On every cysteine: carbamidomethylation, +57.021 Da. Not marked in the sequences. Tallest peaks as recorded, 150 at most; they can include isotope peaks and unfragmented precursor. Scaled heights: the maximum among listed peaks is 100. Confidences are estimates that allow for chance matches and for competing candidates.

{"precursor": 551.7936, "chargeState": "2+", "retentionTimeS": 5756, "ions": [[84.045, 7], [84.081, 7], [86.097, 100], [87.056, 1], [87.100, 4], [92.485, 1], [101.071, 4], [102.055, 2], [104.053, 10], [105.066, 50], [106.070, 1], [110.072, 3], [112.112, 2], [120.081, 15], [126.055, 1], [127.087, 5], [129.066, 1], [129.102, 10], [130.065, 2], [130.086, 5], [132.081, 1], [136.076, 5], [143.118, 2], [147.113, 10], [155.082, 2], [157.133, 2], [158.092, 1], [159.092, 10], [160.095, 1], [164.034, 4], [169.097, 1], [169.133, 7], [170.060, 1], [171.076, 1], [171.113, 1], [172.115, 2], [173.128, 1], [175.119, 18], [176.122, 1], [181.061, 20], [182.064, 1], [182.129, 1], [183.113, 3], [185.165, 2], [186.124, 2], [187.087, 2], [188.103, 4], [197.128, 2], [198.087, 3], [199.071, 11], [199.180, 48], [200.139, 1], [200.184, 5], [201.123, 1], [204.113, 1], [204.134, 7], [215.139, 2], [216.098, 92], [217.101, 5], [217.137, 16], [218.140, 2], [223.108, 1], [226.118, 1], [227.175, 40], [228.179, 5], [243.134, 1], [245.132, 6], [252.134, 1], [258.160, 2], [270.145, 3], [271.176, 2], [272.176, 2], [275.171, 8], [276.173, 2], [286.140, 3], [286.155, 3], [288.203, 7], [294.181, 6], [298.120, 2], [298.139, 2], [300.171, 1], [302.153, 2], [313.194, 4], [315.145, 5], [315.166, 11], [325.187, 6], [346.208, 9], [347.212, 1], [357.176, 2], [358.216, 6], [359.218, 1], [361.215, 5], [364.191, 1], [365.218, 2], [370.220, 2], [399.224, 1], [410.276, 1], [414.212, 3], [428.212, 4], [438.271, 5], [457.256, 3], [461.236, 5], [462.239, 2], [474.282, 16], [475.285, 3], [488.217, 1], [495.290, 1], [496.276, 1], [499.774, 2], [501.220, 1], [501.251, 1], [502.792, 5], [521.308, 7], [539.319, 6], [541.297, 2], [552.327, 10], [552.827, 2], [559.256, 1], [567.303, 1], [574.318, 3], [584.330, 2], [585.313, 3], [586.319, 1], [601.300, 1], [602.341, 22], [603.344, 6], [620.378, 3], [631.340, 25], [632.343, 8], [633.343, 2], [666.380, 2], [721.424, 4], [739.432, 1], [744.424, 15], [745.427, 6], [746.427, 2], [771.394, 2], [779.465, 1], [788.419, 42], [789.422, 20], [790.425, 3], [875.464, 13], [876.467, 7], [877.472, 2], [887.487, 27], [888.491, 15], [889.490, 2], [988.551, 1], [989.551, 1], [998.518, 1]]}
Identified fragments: 175.119 y1, 288.203 y2, 474.282 y3, 602.341 y4, 788.419 y5, 887.487 y6, 216.098 b2, 315.166 b3, 158.092 y1-17, 271.176 y2-17, 457.256 y3-17, 584.330 y4-18, 585.313 y4-17, 771.394 y5-17, 998.518 y7-17, 198.087 b2-18, 199.071 b2-17, 298.139 b3-17, 188.103 a2, 258.160 int VW-28, 272.176 int WI-28, 286.155 int VW, 300.171 int WI, 315.145 int WQ, 414.212 int QVW, 84.045 immonium Q-17, 86.097 immonium L/I, 101.071 immonium Q, 159.092 immonium W, 87.100 immonium L/I isotope, 160.095 immonium W isotope, 176.122 y1 isotope, 217.101 b2 isotope, 475.285 y3 isotope, 586.319 y4-17 isotope, 603.344 y4 isotope, 789.422 y5 isotope, 790.425 y5 2nd isotope, 888.491 y6 isotope, 889.490 y6 2nd isotope
Peptide matches:
1. SQVWQWIR (confidence 0.99)
Modifications: none; Calculated monoisotopic mass: 1101.5720 Da; Error: +0.6 ppm; Explained intensity: 46%; Backbone bonds with an ion: 6 of 7; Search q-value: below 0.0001; Precursor neutral mass: 1101.573 Da
Likely also present: ILMLGLDAAGK, charge 2, m/z 551.32; its peaks: 147.113 y1, 204.134 y2, 227.175 b2, 275.171 y3, 346.208 y4, 358.216 b3, 461.236 y5, 574.318 y6, 631.340 y7, 744.424 y8, 875.464 y9, 988.551 y10

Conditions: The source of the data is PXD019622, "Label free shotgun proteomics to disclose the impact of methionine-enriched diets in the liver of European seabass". Biological source: Dicentrarchus labrax. Sample conditions: material: liver; time: 85 days of feeding. The protein sample was treated with trypsin for digestion. Acquired on Q Exactive.